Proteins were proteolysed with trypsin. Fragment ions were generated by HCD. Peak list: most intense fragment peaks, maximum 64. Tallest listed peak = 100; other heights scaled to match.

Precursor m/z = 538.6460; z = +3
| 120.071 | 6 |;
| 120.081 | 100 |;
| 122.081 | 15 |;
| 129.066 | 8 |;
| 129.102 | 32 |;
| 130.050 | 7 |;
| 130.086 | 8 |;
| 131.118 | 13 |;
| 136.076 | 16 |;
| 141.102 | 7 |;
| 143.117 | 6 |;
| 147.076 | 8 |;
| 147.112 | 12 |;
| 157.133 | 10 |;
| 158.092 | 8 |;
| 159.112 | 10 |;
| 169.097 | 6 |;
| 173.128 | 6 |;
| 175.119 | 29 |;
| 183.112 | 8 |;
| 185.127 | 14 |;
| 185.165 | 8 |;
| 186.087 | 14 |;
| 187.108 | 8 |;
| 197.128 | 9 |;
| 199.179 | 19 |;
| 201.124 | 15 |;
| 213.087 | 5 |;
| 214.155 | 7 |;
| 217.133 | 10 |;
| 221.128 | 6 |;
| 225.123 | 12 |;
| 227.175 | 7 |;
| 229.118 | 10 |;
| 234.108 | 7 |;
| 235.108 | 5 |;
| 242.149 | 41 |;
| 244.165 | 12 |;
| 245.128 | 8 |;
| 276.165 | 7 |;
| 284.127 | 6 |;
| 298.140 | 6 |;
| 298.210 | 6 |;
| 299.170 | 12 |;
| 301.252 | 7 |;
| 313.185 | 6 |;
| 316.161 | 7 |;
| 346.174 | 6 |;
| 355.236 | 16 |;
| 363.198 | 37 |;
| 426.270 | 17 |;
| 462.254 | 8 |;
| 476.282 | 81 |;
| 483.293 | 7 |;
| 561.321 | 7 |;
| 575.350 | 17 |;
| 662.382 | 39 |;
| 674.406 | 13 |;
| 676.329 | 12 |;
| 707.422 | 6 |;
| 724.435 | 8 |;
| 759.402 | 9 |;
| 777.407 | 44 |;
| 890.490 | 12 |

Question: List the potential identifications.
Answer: LQLALGQLDSVISTR (very high, 99%)

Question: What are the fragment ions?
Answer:
- 175.119: y1+
- 276.165: y2+
- 363.198: y3+
- 476.282: y4+
- 575.350: y5+
- 662.382: y6+
- 777.407: y7+
- 890.490: y8+
- 242.149: b2+
- 355.236: b3+
- 426.270: b4+
- 724.435: b7+
- 158.092: y1-NH3+
- 346.174: y3-NH3+
- 759.402: y7-H2O+
- 225.123: b2-NH3+
- 214.155: a2+
- 157.133: int(LA-CO)
- 159.112: int(SV-CO)
- 169.097: int(SV-H2O)
- 173.128: int(IS-CO)
- 183.112: int(IS-H2O)
- 185.127: int(LA)
- 186.087: int(GQ)
- 187.108: int(SV)
- 201.124: int(IS)
- 229.118: int(LD)
- 298.210: int(LAL)
- 299.170: int(LGQ)
- 313.185: int(QLA)

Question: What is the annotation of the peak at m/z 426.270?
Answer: m/z 426.270 is b4+: the first 4 residues (LQLA), charge 1+.

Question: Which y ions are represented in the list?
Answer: y1, y2, y3, y4, y5, y6, y7 and y8.

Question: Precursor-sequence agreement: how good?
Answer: Theory gives m/z 538.6455; the error is then +0.8 ppm.

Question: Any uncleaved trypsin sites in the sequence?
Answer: No.